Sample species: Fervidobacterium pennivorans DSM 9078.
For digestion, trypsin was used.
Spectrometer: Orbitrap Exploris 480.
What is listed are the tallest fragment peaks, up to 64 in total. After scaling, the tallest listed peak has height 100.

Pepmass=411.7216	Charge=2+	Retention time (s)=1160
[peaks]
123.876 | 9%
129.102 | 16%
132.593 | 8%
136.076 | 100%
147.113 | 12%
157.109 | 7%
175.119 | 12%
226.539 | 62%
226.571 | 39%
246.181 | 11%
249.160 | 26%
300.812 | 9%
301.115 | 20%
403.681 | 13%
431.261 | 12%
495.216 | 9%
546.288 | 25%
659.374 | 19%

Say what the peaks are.
y1 +K (147.113); y2 +V (246.181); y4 +NA (431.261); y5 +D (546.288); y6 +I (659.374); y1-H2O (129.102); a2 (249.160); int. DNA (301.115); imm(Y) (136.076)

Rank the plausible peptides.
YIDNAVK
Reliability: almost certain, 99%

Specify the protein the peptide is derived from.
Uncharacterized protein (Ferpe_1340, H9UD24), residues 140 to 146.

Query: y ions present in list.
y1, y2, y4, y5 and y6.